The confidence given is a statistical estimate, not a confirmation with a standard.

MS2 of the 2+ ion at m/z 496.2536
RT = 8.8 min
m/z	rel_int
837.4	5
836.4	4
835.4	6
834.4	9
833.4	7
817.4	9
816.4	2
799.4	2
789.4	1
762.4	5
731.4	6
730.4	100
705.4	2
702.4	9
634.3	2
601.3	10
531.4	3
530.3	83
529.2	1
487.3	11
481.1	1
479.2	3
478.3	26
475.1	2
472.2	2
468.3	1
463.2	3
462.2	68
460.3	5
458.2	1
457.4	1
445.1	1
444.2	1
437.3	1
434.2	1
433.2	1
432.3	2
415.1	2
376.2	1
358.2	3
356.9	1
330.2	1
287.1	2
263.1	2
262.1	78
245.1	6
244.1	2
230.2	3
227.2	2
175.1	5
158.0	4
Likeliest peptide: [+229.1629]-GAGDAESR
Est. probability: 0.99
Chemical formula: C36[13C]4H67N12[15N]O16 | Monoisotopic mass: 990.4933 Da | Precursor mass error: -0.7 ppm | Bonds covered: 5 of 7 | Source protein: 14-3-3 protein sigma (Sfn, O70456)
Assigned peaks:
730.4  b6+
530.3  b4+
262.1  y2+
462.2  y4+
487.3  parent-H2O++
601.3  b5+
817.4  b7+
702.4  a6+
731.4  b6+ 13C
245.1  y2-NH3+
175.1  y1+
158.0  y1-NH3+
463.2  y4+ 13C
531.4  b4+ 13C
358.2  b2+
634.3  y6+
244.1  y2-H2O+

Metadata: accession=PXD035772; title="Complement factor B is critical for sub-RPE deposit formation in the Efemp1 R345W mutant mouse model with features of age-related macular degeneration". This sample is of Mus musculus origin. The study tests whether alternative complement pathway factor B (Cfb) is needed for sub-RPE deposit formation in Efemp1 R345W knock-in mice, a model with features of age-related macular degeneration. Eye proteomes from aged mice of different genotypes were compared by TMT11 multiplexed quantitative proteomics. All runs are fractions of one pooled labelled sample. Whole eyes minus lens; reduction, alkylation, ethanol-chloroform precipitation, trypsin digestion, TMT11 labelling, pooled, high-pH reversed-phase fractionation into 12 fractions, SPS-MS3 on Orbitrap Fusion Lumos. The protein sample was treated with trypsin for digestion. The measurements used Orbitrap Fusion Lumos as the mass spectrometer and CID for fragmentation. Expect fragment mass errors of up to 0.5 m/z.